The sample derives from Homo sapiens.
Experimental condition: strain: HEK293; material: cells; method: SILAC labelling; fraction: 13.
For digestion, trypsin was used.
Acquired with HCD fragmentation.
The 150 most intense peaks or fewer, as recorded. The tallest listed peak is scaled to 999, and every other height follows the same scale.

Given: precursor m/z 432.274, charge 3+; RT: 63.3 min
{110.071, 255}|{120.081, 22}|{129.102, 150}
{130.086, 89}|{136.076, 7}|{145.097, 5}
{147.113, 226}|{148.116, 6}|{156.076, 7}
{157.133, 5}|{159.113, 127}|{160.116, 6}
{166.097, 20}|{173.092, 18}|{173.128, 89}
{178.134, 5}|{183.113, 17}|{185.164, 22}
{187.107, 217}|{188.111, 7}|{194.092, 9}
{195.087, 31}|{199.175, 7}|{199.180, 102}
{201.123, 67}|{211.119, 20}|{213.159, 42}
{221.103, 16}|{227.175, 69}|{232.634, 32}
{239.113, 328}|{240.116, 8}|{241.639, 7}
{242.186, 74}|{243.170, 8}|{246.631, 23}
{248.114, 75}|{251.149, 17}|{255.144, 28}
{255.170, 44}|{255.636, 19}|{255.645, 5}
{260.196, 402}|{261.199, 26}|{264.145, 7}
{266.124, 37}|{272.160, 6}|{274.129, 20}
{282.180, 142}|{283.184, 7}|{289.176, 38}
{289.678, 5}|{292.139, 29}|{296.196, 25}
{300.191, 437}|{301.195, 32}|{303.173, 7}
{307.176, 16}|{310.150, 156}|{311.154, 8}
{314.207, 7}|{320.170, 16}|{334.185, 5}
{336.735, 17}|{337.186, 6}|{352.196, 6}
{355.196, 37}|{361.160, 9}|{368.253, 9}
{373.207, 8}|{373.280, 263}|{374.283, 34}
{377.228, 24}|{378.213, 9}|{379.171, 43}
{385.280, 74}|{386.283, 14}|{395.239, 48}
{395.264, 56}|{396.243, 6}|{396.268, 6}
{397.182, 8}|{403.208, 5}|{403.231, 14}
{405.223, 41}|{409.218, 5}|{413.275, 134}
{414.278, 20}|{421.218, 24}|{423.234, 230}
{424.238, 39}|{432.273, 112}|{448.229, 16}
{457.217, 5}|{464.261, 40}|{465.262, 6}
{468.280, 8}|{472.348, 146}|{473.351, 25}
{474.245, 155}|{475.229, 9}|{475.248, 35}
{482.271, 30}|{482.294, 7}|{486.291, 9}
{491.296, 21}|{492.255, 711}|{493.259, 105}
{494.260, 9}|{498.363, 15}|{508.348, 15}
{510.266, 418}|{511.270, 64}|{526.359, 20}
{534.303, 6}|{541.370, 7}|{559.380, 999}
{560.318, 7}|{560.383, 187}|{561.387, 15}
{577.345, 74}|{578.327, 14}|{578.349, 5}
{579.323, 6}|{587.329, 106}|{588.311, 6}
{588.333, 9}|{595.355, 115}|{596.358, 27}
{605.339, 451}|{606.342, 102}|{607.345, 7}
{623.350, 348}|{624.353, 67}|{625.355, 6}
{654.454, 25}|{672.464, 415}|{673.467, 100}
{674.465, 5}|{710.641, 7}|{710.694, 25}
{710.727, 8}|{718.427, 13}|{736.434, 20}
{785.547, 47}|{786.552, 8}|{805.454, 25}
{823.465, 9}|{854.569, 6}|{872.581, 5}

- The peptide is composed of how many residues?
  It contains 12 residues.

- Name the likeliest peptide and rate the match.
  HTALSLISVILK
P(correct): 99%

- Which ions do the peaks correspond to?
  110.071: immonium H
129.102: y1-H2O
130.086: y1-NH3
145.097: internal TA-CO
147.113: y1
148.116: y1 M+1
159.113: internal SV-CO
160.116: internal SV-CO M+1
173.092: internal TA
173.128: internal LS-CO
183.113: internal LS-H2O
185.164: internal VI-CO
187.107: internal SV
188.111: internal SV M+1
199.180: internal LI-CO
201.123: internal LS
211.119: a2
213.159: internal VI
221.103: b2-H2O
227.175: internal LI
239.113: b2
240.116: b2 M+1
242.186: y2-H2O
243.170: y2-NH3
246.631: b5-H2O^2+
255.636: b5^2+
260.196: y2
261.199: y2 M+1
272.160: internal ALS
282.180: internal ISV-H2O
283.184: internal ISV-H2O M+1
292.139: b3-H2O
296.196: internal LSL-H2O
300.191: internal ISV
301.195: internal ISV M+1
303.173: b6-H2O^2+
310.150: b3
311.154: b3 M+1
314.207: internal LSL
336.735: y6^2+
373.207: internal TALS
373.280: y3
374.283: y3 M+1
395.239: a4
396.243: a4 M+1
403.231: b8-H2O^2+
405.223: b4-H2O
413.275: internal LISV
414.278: internal LISV M+1
423.234: b4
424.238: b4 M+1
432.273: prec^3+
472.348: y4
473.351: y4 M+1
482.271: a5
492.255: b5-H2O
493.259: b5-H2O M+1
494.260: b5-H2O M+2
510.266: b5
511.270: b5 M+1
541.370: y5-H2O
559.380: y5
560.383: y5 M+1
561.387: y5 M+2
595.355: a6
596.358: a6 M+1
605.339: b6-H2O
606.342: b6-H2O M+1
607.345: b6-H2O M+2
623.350: b6
624.353: b6 M+1
625.355: b6 M+2
654.454: y6-H2O
672.464: y6
673.467: y6 M+1
674.465: y6 M+2
718.427: b7-H2O
736.434: b7
785.547: y7
786.552: y7 M+1
805.454: b8-H2O
823.465: b8
854.569: y8-H2O
872.581: y8